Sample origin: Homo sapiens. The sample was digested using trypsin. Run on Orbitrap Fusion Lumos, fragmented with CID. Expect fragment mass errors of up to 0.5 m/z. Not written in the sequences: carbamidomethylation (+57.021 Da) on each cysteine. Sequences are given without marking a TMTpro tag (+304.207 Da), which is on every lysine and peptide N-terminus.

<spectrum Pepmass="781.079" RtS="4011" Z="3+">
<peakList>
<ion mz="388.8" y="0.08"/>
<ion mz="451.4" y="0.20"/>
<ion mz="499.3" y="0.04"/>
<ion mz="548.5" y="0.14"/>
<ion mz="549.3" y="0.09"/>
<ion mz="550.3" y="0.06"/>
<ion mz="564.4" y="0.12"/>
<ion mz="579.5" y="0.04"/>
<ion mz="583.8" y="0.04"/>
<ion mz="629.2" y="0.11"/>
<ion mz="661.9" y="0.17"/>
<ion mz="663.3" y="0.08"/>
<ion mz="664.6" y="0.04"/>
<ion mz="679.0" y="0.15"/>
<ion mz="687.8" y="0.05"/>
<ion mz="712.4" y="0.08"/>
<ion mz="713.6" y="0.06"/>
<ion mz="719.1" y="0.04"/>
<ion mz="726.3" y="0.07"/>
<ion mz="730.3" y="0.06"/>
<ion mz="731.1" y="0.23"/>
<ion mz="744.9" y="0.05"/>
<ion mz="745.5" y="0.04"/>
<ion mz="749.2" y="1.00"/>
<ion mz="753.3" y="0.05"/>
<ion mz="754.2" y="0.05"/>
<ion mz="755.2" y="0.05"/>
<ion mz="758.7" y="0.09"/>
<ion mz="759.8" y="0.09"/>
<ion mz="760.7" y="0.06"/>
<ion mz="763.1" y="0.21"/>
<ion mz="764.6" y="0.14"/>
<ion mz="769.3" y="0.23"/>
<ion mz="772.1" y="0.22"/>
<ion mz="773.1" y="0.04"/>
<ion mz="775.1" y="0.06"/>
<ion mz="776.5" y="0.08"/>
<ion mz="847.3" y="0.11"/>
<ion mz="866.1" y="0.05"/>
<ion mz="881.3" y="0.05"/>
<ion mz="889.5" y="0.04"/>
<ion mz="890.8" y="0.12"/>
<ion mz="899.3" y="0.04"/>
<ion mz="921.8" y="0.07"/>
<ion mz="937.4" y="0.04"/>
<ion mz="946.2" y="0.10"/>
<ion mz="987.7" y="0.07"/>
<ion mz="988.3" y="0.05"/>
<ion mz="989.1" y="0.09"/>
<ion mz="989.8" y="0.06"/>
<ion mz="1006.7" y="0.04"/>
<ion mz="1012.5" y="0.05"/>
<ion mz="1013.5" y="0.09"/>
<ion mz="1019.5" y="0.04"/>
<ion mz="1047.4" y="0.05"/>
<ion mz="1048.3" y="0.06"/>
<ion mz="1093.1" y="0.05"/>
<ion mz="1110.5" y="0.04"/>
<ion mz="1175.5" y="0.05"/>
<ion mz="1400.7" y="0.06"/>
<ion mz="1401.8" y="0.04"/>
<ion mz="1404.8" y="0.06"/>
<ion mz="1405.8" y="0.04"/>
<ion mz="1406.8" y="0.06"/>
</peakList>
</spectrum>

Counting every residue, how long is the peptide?
The peptide has 15 residues.

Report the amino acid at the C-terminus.
That is lysine (K).

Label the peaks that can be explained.
451.4 is y1 +K, 564.4 is y2 +L, 776.5 is y4 +PD, 388.8 is y4 2+, 1019.5 is y6 +EN, 583.8 is y7 2+ +M[Oxidation], 712.4 is y9 2+ +EQ, 847.3 is b5, 1175.5 is b8 +AEQ, 661.9 is b9 2+ +M[Oxidation], 889.5 is b13 2+, 946.2 is b14 2+ +L

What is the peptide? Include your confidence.
NVESIAEQM[Oxidation]ENPDLK
Chance of being right: 99%